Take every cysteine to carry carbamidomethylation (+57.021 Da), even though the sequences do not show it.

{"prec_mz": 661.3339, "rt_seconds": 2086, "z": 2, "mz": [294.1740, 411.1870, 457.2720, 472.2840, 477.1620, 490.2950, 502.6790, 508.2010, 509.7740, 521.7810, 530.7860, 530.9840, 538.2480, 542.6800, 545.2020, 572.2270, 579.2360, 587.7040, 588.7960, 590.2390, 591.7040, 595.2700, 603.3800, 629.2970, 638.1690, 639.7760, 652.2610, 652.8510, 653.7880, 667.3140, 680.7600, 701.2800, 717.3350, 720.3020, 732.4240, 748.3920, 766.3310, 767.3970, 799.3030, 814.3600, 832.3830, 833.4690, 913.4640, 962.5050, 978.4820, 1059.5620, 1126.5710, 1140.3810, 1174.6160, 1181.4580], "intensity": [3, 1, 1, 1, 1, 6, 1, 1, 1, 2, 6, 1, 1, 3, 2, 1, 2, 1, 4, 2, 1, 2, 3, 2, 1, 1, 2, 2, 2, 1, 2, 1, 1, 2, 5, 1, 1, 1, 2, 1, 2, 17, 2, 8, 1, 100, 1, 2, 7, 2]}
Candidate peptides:
* FDPETELPVFK (prob. 0.99)
Mass error: -5.2 ppm | Backbone bonds with an ion: 7 of 10 | From protein: KOW domain-containing protein (PDIGIT_LOCUS11195, A0A9W4XNI9) | Location: 260-270 | Residues the ladder does not order: F1-D2, P8-V9, F10-K11
Interpreted peaks: y2 (294.1740), y4-H2O (472.2840), y4 (490.2950), y9-NH3²⁺ (521.7810), b5-H2O (572.2270), b5 (590.2390), y5 (603.3800), b6-H2O (701.2800), y6 (732.4240), b7-H2O (814.3600), y7 (833.4690), y8 (962.5050), y9 (1059.5620)

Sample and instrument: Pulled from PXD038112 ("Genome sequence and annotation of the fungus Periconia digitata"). Sample species: Periconia digitata. Experimental condition: strain: Y3 (CNCM I-4278); material: mycelium. The protease here was trypsin. Spectra from timsTOF Pro.